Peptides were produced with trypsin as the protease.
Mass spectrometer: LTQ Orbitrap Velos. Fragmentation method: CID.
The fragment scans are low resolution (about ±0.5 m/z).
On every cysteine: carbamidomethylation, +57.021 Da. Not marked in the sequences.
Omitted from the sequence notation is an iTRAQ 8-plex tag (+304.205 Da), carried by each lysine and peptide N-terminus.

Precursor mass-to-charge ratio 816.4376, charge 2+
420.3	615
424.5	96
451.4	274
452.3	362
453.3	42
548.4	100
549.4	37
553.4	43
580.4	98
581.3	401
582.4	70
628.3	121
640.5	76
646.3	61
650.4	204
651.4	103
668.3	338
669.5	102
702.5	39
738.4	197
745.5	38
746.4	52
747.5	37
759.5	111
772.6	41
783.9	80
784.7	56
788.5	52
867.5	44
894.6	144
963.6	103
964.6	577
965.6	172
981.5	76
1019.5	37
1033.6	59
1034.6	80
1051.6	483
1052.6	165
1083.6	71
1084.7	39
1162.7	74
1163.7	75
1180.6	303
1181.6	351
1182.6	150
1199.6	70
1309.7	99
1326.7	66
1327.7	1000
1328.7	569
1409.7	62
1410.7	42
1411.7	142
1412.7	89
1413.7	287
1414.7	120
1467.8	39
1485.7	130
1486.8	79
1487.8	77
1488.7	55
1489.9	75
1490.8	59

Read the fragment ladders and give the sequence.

Precursor: m/z 816.4376; charge: 2+; neutral mass: 1630.861 Da.

For the y series, read from the C-terminus and start from water plus a proton (19.018):
y1 451.4: +432.4 = K(+304.21)
y2 580.4: +129.0 = E
y3 651.4: +71.0 = A
y4 738.4: +87.0 = S
y5 867.5: +129.1 = E
y6 964.6: +97.1 = P
y7 1051.6: +87.0 = S
y8 1180.6: +129.0 = E
Step from the last y ion to MH+: 451.3 = F with the terminal +304.21

The b ladder begins at 1.007 (a proton) and is read from the N-terminus:
b1 452.3: +451.3 = F with the terminal +304.21
b2 581.3: +129.0 = E
b3 668.3: +87.0 = S
b5 894.6: +226.3 = a gap that may be E + P, or L/I + L/I (this step gives no order)
b6 981.5: +86.9 = S
b7 1052.6: +71.1 = A
b8 1181.6: +129.0 = E
Interval from the last b ion to the full peptide (MH+ less H2O): 432.3 = K(+304.21)

The matched peptide is FESPESAEK, calculated mass 1630.866 Da.

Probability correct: 99%
Marked peaks:
ion	m/z
y1	451.4
b1	452.3
b1 iso1	453.3
a2	553.4
y2	580.4
b2	581.3
b2 iso1	582.4
a3	640.5
b3-H2O	650.4
y3	651.4
b3	668.3
b3 iso1	669.5
y4	738.4
y5	867.5
b5	894.6
b6-H2O	963.6
y6	964.6
y6 iso1	965.6
b6	981.5
y7-H2O	1033.6
y7	1051.6
b7	1052.6
y8-H2O	1162.7
y8	1180.6
b8	1181.6
b8 iso1	1182.6